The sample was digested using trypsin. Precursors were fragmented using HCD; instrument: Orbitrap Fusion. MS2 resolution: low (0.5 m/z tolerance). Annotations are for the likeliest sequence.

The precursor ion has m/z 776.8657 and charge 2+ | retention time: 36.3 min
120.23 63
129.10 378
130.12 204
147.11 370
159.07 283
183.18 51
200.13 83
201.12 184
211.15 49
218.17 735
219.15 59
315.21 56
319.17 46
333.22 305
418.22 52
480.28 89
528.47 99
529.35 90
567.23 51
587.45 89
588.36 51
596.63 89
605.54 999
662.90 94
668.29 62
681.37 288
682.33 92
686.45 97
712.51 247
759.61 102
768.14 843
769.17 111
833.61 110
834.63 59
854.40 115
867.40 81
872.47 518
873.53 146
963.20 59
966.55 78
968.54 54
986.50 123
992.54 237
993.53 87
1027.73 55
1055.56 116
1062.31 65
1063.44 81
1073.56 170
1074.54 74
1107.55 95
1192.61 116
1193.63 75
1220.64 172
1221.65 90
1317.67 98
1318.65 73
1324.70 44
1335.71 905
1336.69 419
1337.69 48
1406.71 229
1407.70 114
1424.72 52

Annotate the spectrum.
m/z 147.11: y_1+ +K
m/z 218.17: y_2+ +A
m/z 333.22: y_3+ +D
m/z 480.28: y_4+ +F
m/z 567.23: y_5+ +S
m/z 681.37: y_6+ +N
m/z 867.40: y_8+ +AD
m/z 966.55: y_9+ +V
m/z 605.54: y_11++ +SR
m/z 1324.70: y_12+ +D
m/z 662.90: y_12++
m/z 712.51: y_13++ +V
m/z 587.45: b_5+
m/z 686.45: b_6+ +V
m/z 872.47: b_8+ +AD
m/z 986.50: b_9+ +N
m/z 1073.56: b_10+ +S
m/z 1220.64: b_11+ +F
m/z 1335.71: b_12+ +D
m/z 1406.71: b_13+ +A
m/z 129.10: y_1-H2O+
m/z 200.13: y_2-H2O+
m/z 315.21: y_3-H2O+
m/z 211.15: b_2-H2O+
m/z 668.29: b_6-H2O+
m/z 854.40: b_8-H2O+
m/z 968.54: b_9-H2O+
m/z 1055.56: b_10-H2O+
m/z 1317.67: b_12-H2O+
m/z 201.12: a_2+ or y_2-NH3+
m/z 1192.61: y_11-NH3+ or a_11+
m/z 768.14: p-H2O++
m/z 120.23: Imm-F
m/z 682.33: y_6+ iso1
m/z 873.53: b_8+ iso1
m/z 1074.54: b_10+ iso1
m/z 1221.65: b_11+ iso1
m/z 1336.69: b_12+ iso1
m/z 1407.70: b_13+ iso1

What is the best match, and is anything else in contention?
1) EVDSRVADNSFDAK - 99%

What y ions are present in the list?
y1, y2, y3, y4, y5, y6, y8, y9, y11, y12 and y13.

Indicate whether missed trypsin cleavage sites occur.
Uncut after R5; total 1.

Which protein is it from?
Nucleolar and coiled-body phosphoprotein 1 (NOLC1, Q14978), residues 634 to 647.